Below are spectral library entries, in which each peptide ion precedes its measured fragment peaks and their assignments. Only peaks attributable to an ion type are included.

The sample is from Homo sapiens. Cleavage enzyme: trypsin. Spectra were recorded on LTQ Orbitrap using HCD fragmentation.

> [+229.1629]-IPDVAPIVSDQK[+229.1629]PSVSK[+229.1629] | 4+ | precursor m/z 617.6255
(230.171 : 100.0) [intact tag]
(555.335 : 96.0) [b(3)]
(725.440 : 94.6) [b(5)]
(746.462 : 66.7) [y(5)]
(654.404 : 64.0) [b(4)]
(343.255 : 56.3) [b(1)]
(183.149 : 55.9) [int. PI-CO]
(717.423 : 39.0) [y(9)²⁺]
(766.958 : 38.8) [y(10)²⁺]
(211.144 : 32.7) [int. PI]
(463.309 : 23.7) [y(2)]
(315.260 : 22.9) [a(1)]
(376.276 : 22.4) [y(1)]
(688.384 : 13.4) [int. SDQK[+229.1629]]
(552.364 : 13.2) [y(6)²⁺]
(872.025 : 12.7) [y(12)²⁺]
(607.881 : 12.2) [y(7)-NH3²⁺]
(673.907 : 10.3) [y(8)²⁺]
(649.407 : 9.9) [y(4)]
(486.326 : 9.2) [int. QK[+229.1629]]
(697.446 : 9.1) [a(5)]
(562.377 : 8.9) [y(3)]
(935.577 : 8.8) [b(7)]
(823.500 : 8.5) [y(11)²⁺]
(310.212 : 5.5) [int. PIV]
(169.097 : 4.7) [int. AP]
(213.087 : 4.5) [int. PD]
(601.351 : 4.2) [int. DQK[+229.1629]]
(141.102 : 3.5) [int. AP-CO]
(185.093 : 3.4) [int. PS]
(373.735 : 3.3) [y(5)²⁺]
(708.418 : 3.3) [y(9)-H2O²⁺]
(458.331 : 3.2) [int. QK[+229.1629]-CO]
(907.582 : 3.1) [a(7)]
(157.097 : 3.1) [int. PS-CO]
(626.409 : 2.9) [a(4)]
(167.082 : 2.9) [int. PS-H2O]
Confidence: near certain